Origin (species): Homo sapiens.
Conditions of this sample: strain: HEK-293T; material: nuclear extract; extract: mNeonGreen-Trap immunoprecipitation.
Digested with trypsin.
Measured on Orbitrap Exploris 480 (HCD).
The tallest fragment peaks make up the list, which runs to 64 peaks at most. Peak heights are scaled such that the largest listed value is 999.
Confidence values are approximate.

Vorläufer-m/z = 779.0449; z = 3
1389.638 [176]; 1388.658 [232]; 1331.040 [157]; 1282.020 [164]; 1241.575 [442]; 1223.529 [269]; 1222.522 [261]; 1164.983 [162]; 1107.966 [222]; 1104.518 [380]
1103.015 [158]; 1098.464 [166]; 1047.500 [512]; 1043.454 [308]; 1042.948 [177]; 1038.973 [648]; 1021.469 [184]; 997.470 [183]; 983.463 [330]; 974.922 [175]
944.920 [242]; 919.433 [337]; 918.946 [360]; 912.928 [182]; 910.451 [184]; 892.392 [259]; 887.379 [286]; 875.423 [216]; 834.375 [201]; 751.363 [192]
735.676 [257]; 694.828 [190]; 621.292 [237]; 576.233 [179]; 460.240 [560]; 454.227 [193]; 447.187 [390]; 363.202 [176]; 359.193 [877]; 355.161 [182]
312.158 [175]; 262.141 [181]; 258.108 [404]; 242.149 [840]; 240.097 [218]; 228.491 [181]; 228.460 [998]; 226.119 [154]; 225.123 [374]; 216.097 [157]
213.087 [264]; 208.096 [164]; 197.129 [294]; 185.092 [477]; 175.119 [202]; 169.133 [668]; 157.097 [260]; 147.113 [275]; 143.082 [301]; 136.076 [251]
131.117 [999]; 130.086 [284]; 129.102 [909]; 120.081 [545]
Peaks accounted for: y1 at 147.113 | y2 at 262.141 | y3 at 359.193 | y4 at 460.240 | y9 at 1047.500 | y10 at 1104.518 | y11 at 1241.575 | y11++ at 621.292 | y12 at 1388.658 | y12++ at 694.828 | y13++ at 751.363 | y15++ at 875.423 | y16++ at 918.946 | y17++ at 983.463 | b2 at 242.149 | y1-H2O at 129.102 | y1-NH3 at 130.086 | y18-NH3++ at 1038.973 | y19-NH3++ at 1103.015 | b2-NH3 at 225.123 | F immonium at 120.081
Shortlist:
1. LQQESTFLFHGNKTEDTPDK | 99%
Modifications: none; Molecular formula: C102H155N27O36; Intensity explained: 42%; Bonds covered: 13 of 19; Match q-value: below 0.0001; Protein match: Nuclear pore complex protein Nup50 (NUP50, Q9UKX7); Residues: 230-249; Organism: Homo sapiens; Observed mass: 2334.113 Da; Residues the ladder does not order: L1-Q2, T6-F7, N12-D16